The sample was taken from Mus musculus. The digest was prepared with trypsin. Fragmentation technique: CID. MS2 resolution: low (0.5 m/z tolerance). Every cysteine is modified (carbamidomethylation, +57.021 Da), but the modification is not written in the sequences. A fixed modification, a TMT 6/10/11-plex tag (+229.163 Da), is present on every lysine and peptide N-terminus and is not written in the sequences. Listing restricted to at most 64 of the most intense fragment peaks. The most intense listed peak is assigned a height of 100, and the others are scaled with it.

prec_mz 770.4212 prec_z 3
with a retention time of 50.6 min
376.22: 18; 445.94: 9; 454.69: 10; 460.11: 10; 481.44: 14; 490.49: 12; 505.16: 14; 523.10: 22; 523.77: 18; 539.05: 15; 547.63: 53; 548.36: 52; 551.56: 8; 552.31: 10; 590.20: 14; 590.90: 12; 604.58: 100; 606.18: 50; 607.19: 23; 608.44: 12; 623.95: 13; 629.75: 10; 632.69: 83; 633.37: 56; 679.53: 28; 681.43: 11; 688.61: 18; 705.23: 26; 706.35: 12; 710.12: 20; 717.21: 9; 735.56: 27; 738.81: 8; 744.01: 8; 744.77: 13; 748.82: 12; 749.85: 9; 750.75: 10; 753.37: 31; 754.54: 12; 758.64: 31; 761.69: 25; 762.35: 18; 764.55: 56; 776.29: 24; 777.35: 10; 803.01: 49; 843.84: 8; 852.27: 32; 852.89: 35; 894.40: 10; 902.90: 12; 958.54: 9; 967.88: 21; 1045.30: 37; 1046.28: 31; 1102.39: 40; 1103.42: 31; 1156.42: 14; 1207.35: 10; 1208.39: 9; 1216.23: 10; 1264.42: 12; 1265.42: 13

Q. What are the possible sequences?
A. {"VALGNHSADLGPGDAVTEK": 0.99}

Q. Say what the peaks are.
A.
y1: 376.22
b7(2+): 454.69
y2: 505.16
y8(2+): 523.10
b9(2+): 547.63
y9(2+): 551.56
b10(2+): 604.58
y3: 606.18
y3+i: 607.19
y10(2+): 608.44
b11(2+): 632.69
b12(2+): 681.43
y4: 705.23
y4+i: 706.35
y13(2+): 744.77
prec-H2O(3+): 764.55
y5: 776.29
y5+i: 777.35
b15(2+): 803.01
b16(2+): 852.89
b17(2+): 902.90
b18(2+): 967.88
y8: 1045.30
y8+i: 1046.28
y9: 1102.39
y9+i: 1103.42
b11: 1264.42

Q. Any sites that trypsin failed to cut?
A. The peptide contains none.

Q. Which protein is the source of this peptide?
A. Lysosomal-trafficking regulator (Lyst, P97412), residues 1160 to 1178.

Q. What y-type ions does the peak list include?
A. y1, y2, y3, y4, y5, y8, y9, y10 and y13.

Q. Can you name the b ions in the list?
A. b7, b9, b10, b11, b12, b15, b16, b17 and b18.